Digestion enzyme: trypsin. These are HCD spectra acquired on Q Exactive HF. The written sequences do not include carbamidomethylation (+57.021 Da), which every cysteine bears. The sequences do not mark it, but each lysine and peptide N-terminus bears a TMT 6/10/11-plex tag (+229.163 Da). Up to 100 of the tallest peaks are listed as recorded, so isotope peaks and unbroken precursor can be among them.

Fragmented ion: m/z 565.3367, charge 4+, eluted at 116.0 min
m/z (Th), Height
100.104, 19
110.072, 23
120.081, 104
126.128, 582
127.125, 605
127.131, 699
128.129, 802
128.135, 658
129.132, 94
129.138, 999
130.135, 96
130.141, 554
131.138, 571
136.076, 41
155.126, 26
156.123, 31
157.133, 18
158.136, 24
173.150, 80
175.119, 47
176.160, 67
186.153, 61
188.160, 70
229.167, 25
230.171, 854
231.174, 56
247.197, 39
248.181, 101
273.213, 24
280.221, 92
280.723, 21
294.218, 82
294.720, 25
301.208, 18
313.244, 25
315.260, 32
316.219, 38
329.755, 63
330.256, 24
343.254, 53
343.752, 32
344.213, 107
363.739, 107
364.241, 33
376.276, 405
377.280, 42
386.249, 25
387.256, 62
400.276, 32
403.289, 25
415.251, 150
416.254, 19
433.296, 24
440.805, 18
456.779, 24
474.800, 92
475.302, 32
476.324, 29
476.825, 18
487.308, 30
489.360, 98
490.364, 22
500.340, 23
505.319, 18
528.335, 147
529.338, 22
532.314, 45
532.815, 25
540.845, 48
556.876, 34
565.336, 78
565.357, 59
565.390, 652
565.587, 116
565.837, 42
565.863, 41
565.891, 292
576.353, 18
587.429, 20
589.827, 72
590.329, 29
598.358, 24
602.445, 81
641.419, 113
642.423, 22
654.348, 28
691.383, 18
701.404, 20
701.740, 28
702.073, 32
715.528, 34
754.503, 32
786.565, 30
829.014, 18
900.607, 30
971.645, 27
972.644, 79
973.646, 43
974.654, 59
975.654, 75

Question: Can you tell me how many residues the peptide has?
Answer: A total of 11 residues.

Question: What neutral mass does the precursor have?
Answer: Computed: 2257.318 Da. Method: (m/z − 1.00728) × 4.

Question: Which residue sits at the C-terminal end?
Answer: Lysine, i.e. K.

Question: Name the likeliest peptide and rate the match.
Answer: KVFDDDEAFKK, high

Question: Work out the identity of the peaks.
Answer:
immonium F	120.081
tag reporter	126.128
tag reporter	127.125
tag reporter	127.131
tag reporter	128.129
tag reporter	128.135
tag reporter	129.132
tag reporter	129.138
tag reporter	130.135
tag reporter	130.141
tag reporter	131.138
intact tag	230.171
intact tag M+1	231.174
b1++	294.218
b1++ M+1	294.720
y1	376.276
y1 M+1	377.280
y3++	440.805
b4++	474.800
b4++ M+1	475.302
y4++	476.324
y4++ M+1	476.825
b5++	532.314
b5++ M+1	532.815
y5++	540.845
prec++++	565.336
prec++++ M+1	565.587
prec++++ M+2	565.837
b1	587.429
b6++	589.827
b6++ M+1	590.329
y6++	598.358
b7++	654.348
y2-H2O	715.528

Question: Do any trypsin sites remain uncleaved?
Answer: The peptide has 2, after K1 and K10.